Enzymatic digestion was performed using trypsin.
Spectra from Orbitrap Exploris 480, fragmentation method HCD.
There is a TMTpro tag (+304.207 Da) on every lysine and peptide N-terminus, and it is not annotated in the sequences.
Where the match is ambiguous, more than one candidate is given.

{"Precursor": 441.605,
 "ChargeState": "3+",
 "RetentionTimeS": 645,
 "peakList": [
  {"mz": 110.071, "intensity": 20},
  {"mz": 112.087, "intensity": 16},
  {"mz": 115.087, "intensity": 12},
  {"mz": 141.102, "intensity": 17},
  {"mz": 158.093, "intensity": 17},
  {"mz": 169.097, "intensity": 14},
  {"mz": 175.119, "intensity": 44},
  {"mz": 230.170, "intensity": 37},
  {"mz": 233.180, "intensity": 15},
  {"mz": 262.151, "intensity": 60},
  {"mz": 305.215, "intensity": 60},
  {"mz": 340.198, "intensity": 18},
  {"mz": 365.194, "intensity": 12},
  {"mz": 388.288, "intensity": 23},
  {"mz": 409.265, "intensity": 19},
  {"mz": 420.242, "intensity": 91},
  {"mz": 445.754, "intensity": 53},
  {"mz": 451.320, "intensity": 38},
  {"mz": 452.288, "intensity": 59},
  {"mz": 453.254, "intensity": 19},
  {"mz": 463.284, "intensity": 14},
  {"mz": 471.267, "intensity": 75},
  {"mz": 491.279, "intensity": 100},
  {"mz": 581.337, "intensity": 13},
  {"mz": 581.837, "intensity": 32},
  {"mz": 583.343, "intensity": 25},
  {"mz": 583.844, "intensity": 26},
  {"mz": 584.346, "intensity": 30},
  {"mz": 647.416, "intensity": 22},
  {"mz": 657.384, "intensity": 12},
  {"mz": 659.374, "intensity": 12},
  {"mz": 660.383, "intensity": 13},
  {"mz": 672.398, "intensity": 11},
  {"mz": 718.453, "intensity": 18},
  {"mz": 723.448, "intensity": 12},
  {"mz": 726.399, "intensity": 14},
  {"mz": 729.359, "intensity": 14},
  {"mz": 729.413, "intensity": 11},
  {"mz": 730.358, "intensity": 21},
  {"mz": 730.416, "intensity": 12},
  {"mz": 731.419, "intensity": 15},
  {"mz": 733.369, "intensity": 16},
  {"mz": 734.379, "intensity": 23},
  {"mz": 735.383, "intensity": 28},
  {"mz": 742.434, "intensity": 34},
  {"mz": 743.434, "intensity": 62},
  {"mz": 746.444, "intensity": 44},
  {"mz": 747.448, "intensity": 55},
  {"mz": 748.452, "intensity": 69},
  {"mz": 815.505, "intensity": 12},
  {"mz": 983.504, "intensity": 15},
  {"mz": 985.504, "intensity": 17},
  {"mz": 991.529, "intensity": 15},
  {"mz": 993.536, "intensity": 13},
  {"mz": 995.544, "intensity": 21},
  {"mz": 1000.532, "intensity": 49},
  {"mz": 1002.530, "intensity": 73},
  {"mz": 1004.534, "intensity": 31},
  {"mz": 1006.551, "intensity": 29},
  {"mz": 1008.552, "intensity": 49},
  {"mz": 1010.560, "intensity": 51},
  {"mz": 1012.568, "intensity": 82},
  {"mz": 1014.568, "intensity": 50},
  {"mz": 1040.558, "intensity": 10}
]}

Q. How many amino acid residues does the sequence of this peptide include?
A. The peptide has 7 residues.

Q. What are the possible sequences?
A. DAPAGRK, 0.99

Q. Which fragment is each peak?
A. 491.279 is b2, 420.242 is b1, 305.215 is whole tag, 452.288 is y6++, 451.320 is y1, 647.416 is y3-NH3, 718.453 is y4-NH3, 112.087 is imm(R-NH3), 463.284 is a2, 659.374 is b4, 815.505 is y5-NH3